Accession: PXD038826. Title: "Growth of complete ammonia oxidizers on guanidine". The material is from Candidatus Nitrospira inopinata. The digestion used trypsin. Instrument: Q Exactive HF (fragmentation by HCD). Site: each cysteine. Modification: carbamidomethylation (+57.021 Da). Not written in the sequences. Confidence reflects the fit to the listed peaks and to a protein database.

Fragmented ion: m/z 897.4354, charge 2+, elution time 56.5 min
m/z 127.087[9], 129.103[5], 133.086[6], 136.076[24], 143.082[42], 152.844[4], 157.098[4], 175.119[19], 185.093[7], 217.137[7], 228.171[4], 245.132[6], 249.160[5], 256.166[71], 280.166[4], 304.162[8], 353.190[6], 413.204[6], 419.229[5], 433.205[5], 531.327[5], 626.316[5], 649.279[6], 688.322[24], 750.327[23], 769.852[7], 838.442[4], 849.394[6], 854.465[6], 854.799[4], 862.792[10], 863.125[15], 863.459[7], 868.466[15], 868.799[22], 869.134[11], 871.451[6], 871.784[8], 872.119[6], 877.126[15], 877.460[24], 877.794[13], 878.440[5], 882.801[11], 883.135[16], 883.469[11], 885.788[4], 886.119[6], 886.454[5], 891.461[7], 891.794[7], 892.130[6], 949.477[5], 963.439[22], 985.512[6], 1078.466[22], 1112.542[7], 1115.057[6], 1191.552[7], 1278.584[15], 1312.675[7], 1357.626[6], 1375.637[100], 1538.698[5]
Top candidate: (+43.01)-VLYPSIDNVTSEEER (prob. 0.85); alternatively another sequence or form (prob. 0.15)
Precursor mass error: +4.6 ppm | Protein match: Hemerythrin-like domain-containing protein (NITINOP_0618, A0A0S4KQH7) | Taxon: Candidatus Nitrospira | Observed mass: 1792.856 Da | Residues whose order the peaks leave open: S11-E12
Peaks accounted for:
y1	175.12
y2	304.16
y3	433.21
y5	649.28
y6	750.33
y7	849.39
y8	963.44
y9	1078.47
y10	1191.55
y11	1278.58
y12	1375.64
y12²⁺	688.32
y13	1538.70
y13²⁺	769.85
b1	143.08
b2	256.17
b3	419.23
y12-H2O	1357.63
a2	228.17
int PS-CO	157.10
int PS	185.09
int PSID	413.20
int PSIDNV	626.32
Imm-Y	136.08